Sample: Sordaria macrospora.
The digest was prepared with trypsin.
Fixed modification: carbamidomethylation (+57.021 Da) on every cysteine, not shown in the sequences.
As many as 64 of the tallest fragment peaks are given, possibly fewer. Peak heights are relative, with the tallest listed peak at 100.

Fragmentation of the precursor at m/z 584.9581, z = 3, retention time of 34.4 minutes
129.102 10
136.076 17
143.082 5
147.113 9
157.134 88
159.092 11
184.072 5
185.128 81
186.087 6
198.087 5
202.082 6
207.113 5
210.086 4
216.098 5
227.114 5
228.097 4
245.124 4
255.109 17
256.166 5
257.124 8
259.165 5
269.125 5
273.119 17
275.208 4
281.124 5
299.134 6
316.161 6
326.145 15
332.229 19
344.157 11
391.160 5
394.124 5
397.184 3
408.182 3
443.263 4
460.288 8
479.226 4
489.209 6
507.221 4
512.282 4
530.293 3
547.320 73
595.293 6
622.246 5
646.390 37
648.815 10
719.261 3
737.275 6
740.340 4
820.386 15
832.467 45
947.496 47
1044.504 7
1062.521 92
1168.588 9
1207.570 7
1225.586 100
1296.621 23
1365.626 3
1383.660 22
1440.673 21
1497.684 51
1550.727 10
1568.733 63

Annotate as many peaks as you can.
y1	147.113
y2	275.208
y3	332.229
y4	460.288
y5	547.320
y6	646.390
y7	832.467
y8	947.496
y9	1062.521
y10	1225.586
y11	1296.621
y11^2	648.815
y12	1383.660
y13	1440.673
y14	1497.684
y15	1568.733
y16^2	820.386
b2	185.128
b3	256.166
y1-18	129.102
y4-17	443.263
y5-17	530.293
y9-18	1044.504
y10-18	1207.570
y14-18^2	740.340
y15-18	1550.727
a2	157.134
int AA	143.082
int GGS-18	184.072
int QG	186.087
int SQ-18	198.087
int GGS	202.082
int SQ	216.098
int SQG-18	255.109
int AAGG	257.124
int SQG	273.119
int YDD	394.124
Y immonium	136.076
W immonium	159.092

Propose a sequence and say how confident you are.
LAAGGSAYDDWVSQGKK
Confidence in the match: 99%

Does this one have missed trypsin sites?
1 missed, following K16.